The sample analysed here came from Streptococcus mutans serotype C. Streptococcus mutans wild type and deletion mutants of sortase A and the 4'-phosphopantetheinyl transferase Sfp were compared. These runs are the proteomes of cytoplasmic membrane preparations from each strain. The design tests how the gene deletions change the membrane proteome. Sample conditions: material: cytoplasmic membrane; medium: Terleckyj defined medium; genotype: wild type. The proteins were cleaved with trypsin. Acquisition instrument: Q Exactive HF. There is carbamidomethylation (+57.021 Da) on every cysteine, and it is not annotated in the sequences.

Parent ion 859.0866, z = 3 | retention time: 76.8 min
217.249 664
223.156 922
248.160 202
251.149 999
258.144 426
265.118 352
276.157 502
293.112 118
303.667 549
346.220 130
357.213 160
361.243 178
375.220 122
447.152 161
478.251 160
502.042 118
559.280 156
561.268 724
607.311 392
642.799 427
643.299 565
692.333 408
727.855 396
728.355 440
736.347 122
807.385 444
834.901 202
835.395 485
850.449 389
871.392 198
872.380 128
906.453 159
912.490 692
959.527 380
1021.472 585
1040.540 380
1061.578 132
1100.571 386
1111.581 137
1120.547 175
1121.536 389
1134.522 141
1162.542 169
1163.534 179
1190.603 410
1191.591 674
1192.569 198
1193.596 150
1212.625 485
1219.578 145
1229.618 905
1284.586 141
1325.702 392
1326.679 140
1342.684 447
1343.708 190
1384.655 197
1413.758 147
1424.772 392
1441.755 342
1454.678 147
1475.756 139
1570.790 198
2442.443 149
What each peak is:
248.160 y(2) +TK
361.243 y(3) +I
736.347 y(6) +EMD
807.385 y(7) +A
906.453 y(8) +V
1021.472 y(9) +D
1120.547 y(10) +V
1191.591 y(11) +A
1162.542 y(20)^2
251.149 b(2) +HL
607.311 b(5) +LNE
1121.536 b(9)
561.268 b(9)^2
1284.586 b(10) +Y
642.799 b(10)^2
692.333 b(11)^2 +V
1454.678 b(12) +A
727.855 b(12)^2
834.901 b(14)^2 +VD
346.220 b(3)-18
223.156 a(2)
447.152 internal AEMD
643.299 b(10)^2 13C
728.355 b(12)^2 13C
835.395 b(14)^2 13C
Peptide call: HLLNERNEDYVAVDVAEMDITK selected as M+1
Confidence: strong
Other candidates: none close
Molecular formula: C110H176N30O39S; Precursor neutral mass: 2574.238 Da (M+1 peak)